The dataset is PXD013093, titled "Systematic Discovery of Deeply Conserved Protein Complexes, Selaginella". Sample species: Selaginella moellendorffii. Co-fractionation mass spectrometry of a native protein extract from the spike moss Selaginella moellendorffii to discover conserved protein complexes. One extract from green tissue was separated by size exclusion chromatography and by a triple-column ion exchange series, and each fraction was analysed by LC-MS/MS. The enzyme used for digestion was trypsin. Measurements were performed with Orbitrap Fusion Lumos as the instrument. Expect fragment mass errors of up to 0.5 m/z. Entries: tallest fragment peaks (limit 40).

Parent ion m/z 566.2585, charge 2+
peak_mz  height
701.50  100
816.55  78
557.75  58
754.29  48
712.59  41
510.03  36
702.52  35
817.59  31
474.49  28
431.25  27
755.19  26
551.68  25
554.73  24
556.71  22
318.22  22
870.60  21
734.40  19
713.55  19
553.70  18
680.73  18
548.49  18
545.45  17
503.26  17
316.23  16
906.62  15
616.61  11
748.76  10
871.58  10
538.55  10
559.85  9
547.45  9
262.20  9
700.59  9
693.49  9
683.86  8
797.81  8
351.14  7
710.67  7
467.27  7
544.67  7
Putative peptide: (ac)-AAMDPDQVSR (prob. 0.99)
PTMs: acetylation on the N-terminus | Calculated monoisotopic mass: 1130.5026 Da | Explained intensity: 50% | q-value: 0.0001 | Source protein: NTF2 domain-containing protein (SELMODRAFT_152345, D8R4W2) | Measured neutral mass: 1130.502 Da | Residues the ladder does not order: P5-V8, S9-R10
Annotation: 262.20 = y2 | 316.23 = b3 | 351.14 = y6^2+ | 431.25 = b4 | 474.49 = y8^2+ | 510.03 = y9^2+ | 557.75 = parent-18^2+ | 701.50 = y6 | 702.52 = y6 M+1 | 816.55 = y7 | 817.59 = y7 M+1 | 870.60 = b8 | 871.58 = b8 M+1